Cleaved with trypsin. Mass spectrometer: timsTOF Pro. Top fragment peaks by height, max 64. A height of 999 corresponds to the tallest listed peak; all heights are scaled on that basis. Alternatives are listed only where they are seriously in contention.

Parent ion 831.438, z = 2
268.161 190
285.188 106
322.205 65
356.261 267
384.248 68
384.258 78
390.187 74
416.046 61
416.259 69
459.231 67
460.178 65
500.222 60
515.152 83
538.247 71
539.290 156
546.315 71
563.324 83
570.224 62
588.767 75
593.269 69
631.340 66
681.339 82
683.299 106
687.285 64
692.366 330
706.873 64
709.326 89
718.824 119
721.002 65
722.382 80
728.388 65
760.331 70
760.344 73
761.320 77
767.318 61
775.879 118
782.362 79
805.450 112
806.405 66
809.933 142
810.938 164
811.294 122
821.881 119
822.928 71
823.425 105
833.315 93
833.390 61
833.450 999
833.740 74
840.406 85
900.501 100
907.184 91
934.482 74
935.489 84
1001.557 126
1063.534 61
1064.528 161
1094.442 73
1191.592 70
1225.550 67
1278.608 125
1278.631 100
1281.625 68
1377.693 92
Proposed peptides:
1) K[Carbamyl]LVSQEEIEFIQR | probable
2) [Carbamyl]-KLVSQEEIEFIQR | outside chance
Too few site-determining ions to place the modification firmly.
Chemical formula: C73H120N20O24
Calculated mass: 1660.8784 Da
Backbone bonds with an ion: 9 of 12
Stretches of unproven order: K1-L2, I11-R13
Peak annotations (top candidate):
- 268.161: b2-NH3
- 285.188: b2
- 356.261: a3
- 384.258: b3
- 416.259: y3
- 563.324: y4
- 692.366: y5
- 728.388: b6
- 805.450: y6
- 822.928: p-NH3++
- 823.425: p-NH3++ M+1
- 840.406: b7-NH3
- 1063.534: y8
- 1191.592: y9
- 1278.631: y10
- 1377.693: y11